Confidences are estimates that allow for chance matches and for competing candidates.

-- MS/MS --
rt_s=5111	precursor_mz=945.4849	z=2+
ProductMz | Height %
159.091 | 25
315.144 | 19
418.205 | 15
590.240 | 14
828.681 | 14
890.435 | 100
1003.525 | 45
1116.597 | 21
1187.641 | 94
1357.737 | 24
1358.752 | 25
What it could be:
* MSWQGIALLPFIDQDR - 0.90
PTMs: none; Chemical formula: C86H132N22O24S; Calculated mass: 1888.9506 Da; Precursor mass error: +2.5 ppm; From protein: 5'-3' exoribonuclease 2 (RAT1, Q02792); Protein positions: 730-745; Organism: Saccharomyces cerevisiae; Neutral mass: 1888.955 Da; Order not shown by the fragments: M1-G5, P10-I12, Q14-R16
Marked peaks: 159.091 imm W; 315.144 internal-WQ; 418.205 y3; 590.240 b5; 890.435 y7; 1003.525 y8; 1116.597 y9; 1187.641 y10; 1357.737 b12

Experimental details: The sample material stems from Saccharomyces cerevisiae. Recorded for this sample: strain: BY4741; material: cells; genotype: NAT3-protein A tagged; treatment: bait Nat3p (NatB); extract: IgG affinity purification of translating ribosomes (sel-TRAP). Digest: trypsin. Acquired on Q Exactive with HCD.